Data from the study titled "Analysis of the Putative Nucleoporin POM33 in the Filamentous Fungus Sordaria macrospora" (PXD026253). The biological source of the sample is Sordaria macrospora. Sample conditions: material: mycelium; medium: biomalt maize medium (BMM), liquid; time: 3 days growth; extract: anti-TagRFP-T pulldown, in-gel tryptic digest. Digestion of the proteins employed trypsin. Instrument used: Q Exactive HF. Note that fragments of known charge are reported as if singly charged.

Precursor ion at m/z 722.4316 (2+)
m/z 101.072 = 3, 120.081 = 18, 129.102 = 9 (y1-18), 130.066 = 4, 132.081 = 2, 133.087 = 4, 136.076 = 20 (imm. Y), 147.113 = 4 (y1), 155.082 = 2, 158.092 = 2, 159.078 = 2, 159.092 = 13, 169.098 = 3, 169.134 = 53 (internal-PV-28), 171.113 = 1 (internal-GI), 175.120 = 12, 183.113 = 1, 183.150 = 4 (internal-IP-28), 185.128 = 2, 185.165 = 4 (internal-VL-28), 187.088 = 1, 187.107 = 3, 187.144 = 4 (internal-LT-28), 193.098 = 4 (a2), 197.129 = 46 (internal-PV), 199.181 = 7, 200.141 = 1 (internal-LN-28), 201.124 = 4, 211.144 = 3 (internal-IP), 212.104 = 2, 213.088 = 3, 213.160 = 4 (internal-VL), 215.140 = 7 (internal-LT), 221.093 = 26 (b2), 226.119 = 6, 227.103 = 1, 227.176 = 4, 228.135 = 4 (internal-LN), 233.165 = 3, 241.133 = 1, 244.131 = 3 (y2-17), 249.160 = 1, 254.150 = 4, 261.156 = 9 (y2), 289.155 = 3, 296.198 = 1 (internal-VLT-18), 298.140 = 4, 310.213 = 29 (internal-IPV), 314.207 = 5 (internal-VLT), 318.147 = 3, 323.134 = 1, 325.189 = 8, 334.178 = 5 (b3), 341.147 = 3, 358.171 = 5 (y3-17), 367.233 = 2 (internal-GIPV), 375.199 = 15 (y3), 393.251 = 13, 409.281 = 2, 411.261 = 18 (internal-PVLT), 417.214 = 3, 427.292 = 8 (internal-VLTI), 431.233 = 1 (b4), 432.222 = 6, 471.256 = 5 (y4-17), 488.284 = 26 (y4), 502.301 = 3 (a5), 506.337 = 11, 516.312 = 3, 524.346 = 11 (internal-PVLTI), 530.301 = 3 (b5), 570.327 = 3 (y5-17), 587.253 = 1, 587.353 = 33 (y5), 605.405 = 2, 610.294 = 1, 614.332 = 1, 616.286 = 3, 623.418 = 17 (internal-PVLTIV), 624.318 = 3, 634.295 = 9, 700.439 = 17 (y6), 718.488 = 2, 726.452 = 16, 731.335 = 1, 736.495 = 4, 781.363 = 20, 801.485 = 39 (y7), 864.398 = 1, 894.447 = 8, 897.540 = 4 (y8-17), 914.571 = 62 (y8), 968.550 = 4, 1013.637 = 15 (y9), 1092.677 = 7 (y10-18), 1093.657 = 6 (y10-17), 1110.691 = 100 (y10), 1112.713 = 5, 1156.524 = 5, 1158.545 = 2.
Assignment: YGIPVLTIVLNNK (confidence 99%)
Modifications: none | Chemical formula: C68H114N16O18 | Monoisotopic mass: 1442.8497 Da | Precursor error: -0.7 ppm | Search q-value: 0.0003 | From protein: Pyruvate decarboxylase (SMACR_04539, A0A8S8ZR47) | Position in protein: 510-522 | Organism: Sordaria macrospora | Order not fixed by the main ion series: Y1-G2